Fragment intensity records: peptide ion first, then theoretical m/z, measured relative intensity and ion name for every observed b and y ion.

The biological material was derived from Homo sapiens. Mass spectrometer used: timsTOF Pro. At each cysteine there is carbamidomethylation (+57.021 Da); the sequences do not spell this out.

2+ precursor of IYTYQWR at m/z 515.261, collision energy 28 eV
378.202 | 74 b3
489.257 | 78 y3
652.320 | 36 y4
753.368 | 100 y5
916.431 | 44 y6

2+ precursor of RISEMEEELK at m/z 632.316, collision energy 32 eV
260.197 | 33 y2
486.267 | 42 b4
518.282 | 77 y4
617.308 | 33 b5
746.350 | 78 b6
778.365 | 13 y6
875.393 | 91 b7
994.440 | 14 y8
1004.435 | 100 b8
1107.524 | 46 y9
1117.519 | 54 b9

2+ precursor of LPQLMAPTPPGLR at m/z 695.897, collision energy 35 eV
339.203 | 100 b3
452.287 | 57 b4
583.327 | 64 b5
654.364 | 55 b6
737.430 | 54 y7
808.468 | 74 y8
939.508 | 12 y9
1046.570 | 42 b10
1052.592 | 39 y10
1180.651 | 58 y11
1277.703 | 15 y12

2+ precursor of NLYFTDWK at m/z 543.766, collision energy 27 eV
228.134 | 48 b2
333.192 | 89 y2
391.198 | 84 b3
448.219 | 49 y3
549.267 | 48 y4
696.335 | 100 y5
859.398 | 54 y6

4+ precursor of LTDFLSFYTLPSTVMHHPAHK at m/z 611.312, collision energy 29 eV
284.172 | 60 y2
452.262 | 100 y4
478.748 | 69 y8²⁺
572.788 | 27 y10²⁺
589.320 | 20 y5
590.318 | 67 b5
621.314 | 67 y11²⁺
677.350 | 38 b6
677.856 | 24 y12²⁺
726.379 | 53 y6
824.419 | 9 b7
987.482 | 40 b8
1057.536 | 26 y9
1241.621 | 10 y11

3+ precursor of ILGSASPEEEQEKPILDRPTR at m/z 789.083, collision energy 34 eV
371.229 | 61 b4
484.288 | 62 y8²⁺
529.320 | 13 y4
626.351 | 24 b7
755.393 | 52 b8
870.450 | 74 y14²⁺
918.965 | 34 b17²⁺
918.976 | 60 y15²⁺
962.492 | 24 y16²⁺
998.011 | 53 y17²⁺
1070.037 | 100 y19²⁺
1126.579 | 47 y20²⁺

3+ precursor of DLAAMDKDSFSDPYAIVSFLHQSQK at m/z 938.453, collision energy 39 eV
300.155 | 24 b3
362.203 | 66 y3
371.193 | 48 b4
474.211 | 13 b9²⁺
487.756 | 23 y8²⁺
490.262 | 46 y4
502.233 | 22 b5
537.291 | 72 y9²⁺
591.261 | 49 b11²⁺
593.833 | 43 y10²⁺
617.260 | 78 b6
627.321 | 58 y5
648.774 | 37 b12²⁺
697.301 | 54 b13²⁺
740.405 | 23 y6
745.355 | 11 b7
759.409 | 48 y13²⁺
778.832 | 57 b14²⁺
814.351 | 100 b15²⁺
860.382 | 36 b8
870.893 | 31 b16²⁺
887.473 | 21 y7
920.427 | 52 b17²⁺
974.505 | 20 y8
1035.002 | 9 y18²⁺
1073.574 | 68 y9
1094.482 | 22 b10
1099.050 | 9 y19²⁺
1156.563 | 33 y20²⁺
1186.658 | 57 y10
1222.084 | 69 y21²⁺
1257.602 | 61 y22²⁺
1257.695 | 9 y11
1296.541 | 63 b12
1334.123 | 21 b24²⁺
1420.758 | 39 y12
1517.811 | 40 y13
1556.657 | 20 b14

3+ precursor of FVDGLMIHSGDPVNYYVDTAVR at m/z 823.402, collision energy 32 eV
247.144 | 34 b2
345.224 | 19 y3
446.272 | 26 y4
493.751 | 39 y8²⁺
532.277 | 50 b5
550.772 | 14 y9²⁺
561.299 | 32 y5
586.774 | 48 b11²⁺
600.306 | 23 y10²⁺
635.300 | 51 b12²⁺
648.833 | 29 y11²⁺
660.367 | 100 y6
663.317 | 21 b6
684.834 | 29 b13²⁺
706.346 | 40 y12²⁺
741.856 | 45 b14²⁺
776.401 | 32 b7
823.388 | 60 b15²⁺
823.431 | 63 y7
846.902 | 34 y15²⁺
903.444 | 39 y16²⁺
904.919 | 32 b16²⁺
913.460 | 6 b8
954.453 | 14 b17²⁺
968.965 | 7 y17²⁺
986.494 | 26 y8
1000.492 | 16 b9
1025.507 | 14 y18²⁺
1054.017 | 34 y19²⁺
1100.537 | 38 y9
1111.531 | 43 y20²⁺
1172.541 | 32 b11
1296.658 | 6 y11
1368.662 | 12 b13

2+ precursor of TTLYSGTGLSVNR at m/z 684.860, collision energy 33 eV
475.262 | 25 y4
566.282 | 62 b5
588.346 | 95 y5
623.304 | 53 b6
645.368 | 89 y6
724.351 | 57 b7
746.416 | 48 y7
803.437 | 100 y8
890.469 | 25 y9
1053.532 | 25 y10

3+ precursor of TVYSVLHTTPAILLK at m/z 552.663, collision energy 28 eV
201.123 | 71 b2
497.308 | 100 y9²⁺
557.402 | 39 y5
728.432 | 61 y13²⁺
755.503 | 39 y7
993.609 | 64 y9

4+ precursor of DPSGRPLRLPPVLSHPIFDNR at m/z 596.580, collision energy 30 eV
276.132 | 75 y4²⁺
289.162 | 53 y2
357.140 | 25 b4
381.201 | 97 y6²⁺
404.189 | 34 y3
551.257 | 100 y4
599.322 | 42 y10²⁺
643.372 | 59 b12²⁺
664.341 | 52 y5
699.914 | 38 b13²⁺
743.430 | 47 b14²⁺
761.394 | 57 y6
811.960 | 43 b15²⁺
992.564 | 25 b9